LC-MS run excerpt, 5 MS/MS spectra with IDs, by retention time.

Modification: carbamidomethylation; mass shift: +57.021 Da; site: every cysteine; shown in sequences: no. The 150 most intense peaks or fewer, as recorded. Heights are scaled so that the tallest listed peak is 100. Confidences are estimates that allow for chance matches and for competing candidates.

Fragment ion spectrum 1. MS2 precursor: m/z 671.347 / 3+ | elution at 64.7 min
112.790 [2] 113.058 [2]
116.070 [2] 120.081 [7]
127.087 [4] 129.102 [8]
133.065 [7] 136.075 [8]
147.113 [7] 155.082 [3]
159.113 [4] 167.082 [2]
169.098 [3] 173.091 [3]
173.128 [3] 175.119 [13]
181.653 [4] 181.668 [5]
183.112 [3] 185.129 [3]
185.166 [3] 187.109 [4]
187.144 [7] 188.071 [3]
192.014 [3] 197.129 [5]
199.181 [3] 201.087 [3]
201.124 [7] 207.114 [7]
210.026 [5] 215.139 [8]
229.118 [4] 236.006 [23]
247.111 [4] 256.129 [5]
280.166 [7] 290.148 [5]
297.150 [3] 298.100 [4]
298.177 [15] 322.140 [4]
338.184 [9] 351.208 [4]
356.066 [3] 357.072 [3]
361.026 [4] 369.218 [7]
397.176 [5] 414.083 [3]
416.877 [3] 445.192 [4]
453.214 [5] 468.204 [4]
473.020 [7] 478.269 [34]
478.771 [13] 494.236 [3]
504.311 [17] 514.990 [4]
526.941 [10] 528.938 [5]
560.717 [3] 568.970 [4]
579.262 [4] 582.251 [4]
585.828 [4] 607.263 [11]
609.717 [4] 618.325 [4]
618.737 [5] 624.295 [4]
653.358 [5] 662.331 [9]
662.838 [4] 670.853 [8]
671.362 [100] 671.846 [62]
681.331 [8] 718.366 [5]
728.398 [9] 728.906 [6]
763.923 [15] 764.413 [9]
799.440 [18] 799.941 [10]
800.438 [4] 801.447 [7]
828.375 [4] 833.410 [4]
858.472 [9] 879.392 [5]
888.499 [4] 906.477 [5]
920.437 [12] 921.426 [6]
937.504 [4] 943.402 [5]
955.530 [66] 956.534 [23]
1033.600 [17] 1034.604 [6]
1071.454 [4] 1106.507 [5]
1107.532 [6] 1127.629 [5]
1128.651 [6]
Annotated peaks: 175.119: y1 +R, 1033.600: y9, 585.828: y10^2 +H, 728.398: y13^2 +GLD, 763.923: y14^2 +A, 799.440: y15^2 +A, 906.477: y17^2 +DV, 201.087: b2 +EA, 298.100: b3-H2O, 397.176: b4-H2O, 468.204: b5-H2O, 173.091: a2, 728.906: y13^2 13C, 799.941: y15^2 13C, 800.438: y15^2 13C2, 1034.604: y9 13C
Proposed peptides:
- EADVAAGLDHPNIVAVHQR - 90%
Molecular formula: C86H138N28O28
Calculated mass: 2011.0235 Da
Bonds covered: 7 of 18
From protein: Serine/threonine-protein kinase PknJ (pknJ, P9WI67)
Location: 62-80

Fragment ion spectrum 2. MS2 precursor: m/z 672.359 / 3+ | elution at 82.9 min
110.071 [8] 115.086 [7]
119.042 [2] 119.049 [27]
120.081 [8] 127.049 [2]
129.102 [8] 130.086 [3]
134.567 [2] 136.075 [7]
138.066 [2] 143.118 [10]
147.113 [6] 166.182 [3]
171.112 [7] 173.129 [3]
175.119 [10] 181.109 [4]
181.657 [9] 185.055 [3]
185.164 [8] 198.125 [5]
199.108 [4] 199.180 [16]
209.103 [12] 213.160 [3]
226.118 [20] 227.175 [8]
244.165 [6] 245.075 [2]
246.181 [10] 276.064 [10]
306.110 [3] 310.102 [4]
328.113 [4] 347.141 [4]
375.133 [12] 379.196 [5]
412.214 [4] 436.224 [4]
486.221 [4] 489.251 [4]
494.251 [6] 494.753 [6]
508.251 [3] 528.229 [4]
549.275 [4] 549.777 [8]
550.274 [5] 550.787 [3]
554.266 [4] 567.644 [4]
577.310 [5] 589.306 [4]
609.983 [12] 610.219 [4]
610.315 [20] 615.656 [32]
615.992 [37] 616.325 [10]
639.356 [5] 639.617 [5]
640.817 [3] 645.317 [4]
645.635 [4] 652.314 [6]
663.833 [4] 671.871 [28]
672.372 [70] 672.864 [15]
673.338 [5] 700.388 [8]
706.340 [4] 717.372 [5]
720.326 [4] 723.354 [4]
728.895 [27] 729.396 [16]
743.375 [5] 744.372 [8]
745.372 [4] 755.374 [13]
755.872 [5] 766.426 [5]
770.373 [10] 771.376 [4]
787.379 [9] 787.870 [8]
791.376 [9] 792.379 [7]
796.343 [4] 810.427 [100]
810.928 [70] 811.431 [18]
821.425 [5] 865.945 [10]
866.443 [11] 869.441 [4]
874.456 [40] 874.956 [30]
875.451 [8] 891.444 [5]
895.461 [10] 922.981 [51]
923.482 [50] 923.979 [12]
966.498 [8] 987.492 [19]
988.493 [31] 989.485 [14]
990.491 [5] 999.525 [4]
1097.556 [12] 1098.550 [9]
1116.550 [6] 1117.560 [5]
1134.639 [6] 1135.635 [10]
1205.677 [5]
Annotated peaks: 412.214: y5, 639.356: y7 +AR, 999.525: y10 +NFV, 700.388: y13^2 +FRP, 728.895: y14^2 +G, 810.427: y15^2 +Y, 874.456: y16^2 +Q, 922.981: y17^2 +P, 615.656: y17^3, 171.112: b2 +AV, 865.945: y16-NH3^2, 379.196: b4-NH3, 143.118: a2, 120.081: Imm-F, 136.075: Imm-Y, 615.992: y17^3 13C, 616.325: y17^3 13C2, 729.396: y14^2 13C, 810.928: y15^2 13C, 811.431: y15^2 13C2, 866.443: y16-NH3^2 13C, 874.956: y16^2 13C, 875.451: y16^2 13C2, 923.482: y17^2 13C, 923.979: y17^2 13C2
Proposed peptides:
- AVPQYGFRPNFVARPPAAG - 90%
Molecular formula: C94H139N27O23
Calculated mass: 2014.0537 Da
Bonds covered: 8 of 18
From protein: PPE family protein PPE31 (PPE31, L0T7Y7)
Location: 381-399
Apparently also in the isolation window: HAEGIYVVIDVK/2 at m/z 671.87, with 147.113: y1, 209.103: b2, 246.181: y2, 508.251: b5, 1097.556: b10, 1134.639: y10, 1205.677: y11

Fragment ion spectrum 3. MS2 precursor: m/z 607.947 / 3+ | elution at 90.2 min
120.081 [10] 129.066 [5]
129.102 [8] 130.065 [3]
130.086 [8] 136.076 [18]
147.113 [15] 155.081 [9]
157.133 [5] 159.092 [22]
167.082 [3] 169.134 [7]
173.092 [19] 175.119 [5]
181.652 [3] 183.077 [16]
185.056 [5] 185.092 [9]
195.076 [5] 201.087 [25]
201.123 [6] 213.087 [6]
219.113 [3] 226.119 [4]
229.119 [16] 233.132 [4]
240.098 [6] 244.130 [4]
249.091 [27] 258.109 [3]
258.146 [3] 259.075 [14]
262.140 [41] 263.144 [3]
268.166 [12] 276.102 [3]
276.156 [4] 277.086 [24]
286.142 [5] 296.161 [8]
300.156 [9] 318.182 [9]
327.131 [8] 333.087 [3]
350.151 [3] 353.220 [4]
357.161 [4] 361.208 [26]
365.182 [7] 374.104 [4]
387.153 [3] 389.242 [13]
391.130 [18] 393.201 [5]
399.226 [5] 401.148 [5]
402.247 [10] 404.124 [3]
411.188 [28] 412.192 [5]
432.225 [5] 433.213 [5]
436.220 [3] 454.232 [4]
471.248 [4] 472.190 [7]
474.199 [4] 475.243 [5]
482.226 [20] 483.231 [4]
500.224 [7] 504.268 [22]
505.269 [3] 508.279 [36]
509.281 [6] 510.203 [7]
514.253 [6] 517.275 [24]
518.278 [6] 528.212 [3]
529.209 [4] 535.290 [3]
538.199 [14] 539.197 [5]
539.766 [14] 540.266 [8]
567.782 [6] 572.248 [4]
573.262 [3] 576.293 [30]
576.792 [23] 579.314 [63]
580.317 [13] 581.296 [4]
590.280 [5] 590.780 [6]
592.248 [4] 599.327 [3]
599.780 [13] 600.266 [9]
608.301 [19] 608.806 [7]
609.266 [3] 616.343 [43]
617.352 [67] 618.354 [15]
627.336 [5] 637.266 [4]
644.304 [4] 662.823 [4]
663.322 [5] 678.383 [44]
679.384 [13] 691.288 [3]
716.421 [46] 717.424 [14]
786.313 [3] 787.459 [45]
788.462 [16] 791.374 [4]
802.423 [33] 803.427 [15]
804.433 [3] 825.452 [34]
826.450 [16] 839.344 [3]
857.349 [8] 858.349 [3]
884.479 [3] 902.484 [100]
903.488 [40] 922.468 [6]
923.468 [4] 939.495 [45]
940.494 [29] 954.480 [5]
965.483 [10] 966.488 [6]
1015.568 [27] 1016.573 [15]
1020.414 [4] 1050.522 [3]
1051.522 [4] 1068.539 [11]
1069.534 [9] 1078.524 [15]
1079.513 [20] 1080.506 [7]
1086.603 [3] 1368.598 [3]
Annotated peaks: 175.119: y1 +R, 402.247: y3 +NL, 517.275: y4 +D, 616.343: y5 +V, 802.423: y6 +W, 965.483: y7 +Y, 1368.598: y11, 258.109: b2 +EQ, 454.232: b4 +PV, 786.313: b7 +CDG, 857.349: b8 +A, 1020.414: b9 +Y, 393.201: y6-NH3^2, 240.098: b2-H2O, 436.220: b4-H2O, 839.344: b8-H2O, 136.076: Imm-Y, 159.092: Imm-W, 518.278: y4 13C, 803.427: y6 13C, 804.433: y6 13C2, 858.349: b8 13C, 966.488: y7 13C
Proposed peptides:
- EQPVCDGAYWVDNLR - 90%
Molecular formula: C79H116N22O26S
Calculated mass: 1820.8152 Da
Bonds covered: 9 of 14
From protein: Probable multifunctional mycocerosic acid synthase membrane-associated Mas (mas, I6Y231)
Location: 764-778

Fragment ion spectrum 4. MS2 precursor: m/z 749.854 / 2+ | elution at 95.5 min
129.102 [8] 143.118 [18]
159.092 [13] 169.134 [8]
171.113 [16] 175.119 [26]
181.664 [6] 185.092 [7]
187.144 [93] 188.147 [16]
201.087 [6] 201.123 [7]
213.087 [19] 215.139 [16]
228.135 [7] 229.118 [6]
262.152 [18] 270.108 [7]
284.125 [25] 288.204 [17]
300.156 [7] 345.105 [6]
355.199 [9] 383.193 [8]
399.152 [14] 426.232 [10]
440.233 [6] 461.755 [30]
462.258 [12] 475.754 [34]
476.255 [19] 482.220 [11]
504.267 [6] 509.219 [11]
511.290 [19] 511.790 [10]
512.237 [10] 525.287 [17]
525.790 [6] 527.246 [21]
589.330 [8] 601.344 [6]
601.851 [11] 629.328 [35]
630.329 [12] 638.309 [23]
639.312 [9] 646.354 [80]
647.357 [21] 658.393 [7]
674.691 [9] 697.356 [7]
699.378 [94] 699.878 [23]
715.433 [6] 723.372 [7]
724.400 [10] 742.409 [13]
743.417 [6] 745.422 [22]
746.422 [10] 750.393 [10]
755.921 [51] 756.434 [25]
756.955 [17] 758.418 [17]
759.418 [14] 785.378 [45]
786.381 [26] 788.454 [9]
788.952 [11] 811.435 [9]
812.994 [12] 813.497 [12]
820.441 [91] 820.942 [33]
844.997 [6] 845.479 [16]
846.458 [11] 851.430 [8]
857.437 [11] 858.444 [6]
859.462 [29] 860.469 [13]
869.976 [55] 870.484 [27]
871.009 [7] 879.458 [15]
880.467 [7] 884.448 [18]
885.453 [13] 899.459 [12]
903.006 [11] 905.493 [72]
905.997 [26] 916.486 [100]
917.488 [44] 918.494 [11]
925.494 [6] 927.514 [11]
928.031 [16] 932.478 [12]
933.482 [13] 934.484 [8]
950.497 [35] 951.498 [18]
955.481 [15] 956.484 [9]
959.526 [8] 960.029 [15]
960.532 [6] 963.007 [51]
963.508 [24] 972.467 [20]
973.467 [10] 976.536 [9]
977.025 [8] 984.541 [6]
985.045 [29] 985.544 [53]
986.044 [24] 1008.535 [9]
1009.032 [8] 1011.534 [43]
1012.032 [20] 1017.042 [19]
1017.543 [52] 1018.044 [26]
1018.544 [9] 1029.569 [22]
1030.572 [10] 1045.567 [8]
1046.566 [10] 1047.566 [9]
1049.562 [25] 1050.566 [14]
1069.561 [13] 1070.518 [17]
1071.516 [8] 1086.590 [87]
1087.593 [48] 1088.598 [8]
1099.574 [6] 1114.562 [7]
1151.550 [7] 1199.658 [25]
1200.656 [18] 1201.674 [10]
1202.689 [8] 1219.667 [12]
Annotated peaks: 175.119: y1 +R, 482.220: y3 +FC, 638.309: y5 +GV, 785.378: y6 +F, 884.448: y7 +V, 955.481: y8 +A, 1070.518: y9 +D, 171.113: b2 +VA, 300.156: b3 +E, 527.246: y9-NH3^2, 143.118: a2, 639.312: y5 13C, 786.381: y6 13C, 885.453: y7 13C, 956.484: y8 13C, 1071.516: y9 13C
Proposed peptides:
- VAEEDAVFGVFCR - 90%
Molecular formula: C66H99N17O21S
Calculated mass: 1497.6922 Da
Bonds covered: 9 of 12
From protein: Probable enoyl-CoA hydratase EchA5 (Enoyl hydrase) (Unsaturated acyl-CoA hydratase) (Crotonase) (echA5, I6Y4E8)
Location: 119-131
Apparently also in the isolation window: PGDEKPVGVAVLGLGNVGSEVVR/3 at m/z 750.08, with 270.108: b3, 399.152: b4, 589.330: y5, 646.354: y6, 723.372: b7, 745.422: y7, 859.462: y8, 879.458: b9, 916.486: y9, 950.497: b10, 1029.569: y10, 1049.562: b11, 1086.590: y11, 1219.667: b13

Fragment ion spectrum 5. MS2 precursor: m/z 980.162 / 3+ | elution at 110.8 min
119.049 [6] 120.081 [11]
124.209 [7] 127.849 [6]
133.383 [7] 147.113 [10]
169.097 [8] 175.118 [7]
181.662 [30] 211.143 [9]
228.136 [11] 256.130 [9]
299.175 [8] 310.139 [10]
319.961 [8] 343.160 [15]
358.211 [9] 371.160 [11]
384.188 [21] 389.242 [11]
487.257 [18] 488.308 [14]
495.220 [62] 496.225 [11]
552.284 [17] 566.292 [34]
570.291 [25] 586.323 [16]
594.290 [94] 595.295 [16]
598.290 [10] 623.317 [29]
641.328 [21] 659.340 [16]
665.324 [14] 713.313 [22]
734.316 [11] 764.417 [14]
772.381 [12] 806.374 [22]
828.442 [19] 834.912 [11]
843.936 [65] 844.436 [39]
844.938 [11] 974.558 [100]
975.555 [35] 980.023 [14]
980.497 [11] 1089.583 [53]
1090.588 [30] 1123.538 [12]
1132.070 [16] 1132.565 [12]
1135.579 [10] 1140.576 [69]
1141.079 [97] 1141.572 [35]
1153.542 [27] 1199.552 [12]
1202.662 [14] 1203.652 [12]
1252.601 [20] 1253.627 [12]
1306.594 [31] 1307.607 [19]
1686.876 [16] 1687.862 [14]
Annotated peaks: 147.113: y1 +K, 389.242: y3 +LE, 488.308: y4 +V, 764.417: y6 +FE, 974.558: y8 +PL, 1089.583: y9 +D, 1202.662: y10 +L, 1686.876: y15, 843.936: y15^2, 1140.576: y21^2, 228.136: b3 +AGV, 299.175: b4 +A, 487.257: b6 +ST, 659.340: b8 +TA, 1153.542: b13, 1252.601: b14 +V, 1132.070: y21-NH3^2, 570.291: b7-H2O, 641.328: b8-H2O, 169.097: AP internal, 211.143: PL internal, 310.139: PPD internal, 343.160: NLD internal, 358.211: PLF internal, 371.160: PDGT internal, 495.220: PPDGQ internal, 586.323: PLFEV internal, 594.290: PPDGQV internal, 120.081: Imm-F, 496.225: PPDGQ internal 13C, 595.295: PPDGQV internal 13C, 844.436: y15^2 13C, 844.938: y15^2 13C2, 975.555: y8 13C, 1090.588: y9 13C, 1132.565: y21-NH3^2 13C, 1141.079: y21^2 13C, 1141.572: y21^2 13C2
Proposed peptides:
- AGVASTTAPPDGQVPDGTNLDPLFEVLEK - 90%
Molecular formula: C129H204N32O46
Calculated mass: 2937.4607 Da
Bonds covered: 13 of 28
From protein: Large ribosomal subunit assembly factor BipA (typA, O06563)
Location: 181-209

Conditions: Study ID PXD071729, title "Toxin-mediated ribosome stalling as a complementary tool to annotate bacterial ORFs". Origin (species): Mycobacterium tuberculosis H37Rv. The protease here was trypsin. Acquired on Orbitrap Eclipse.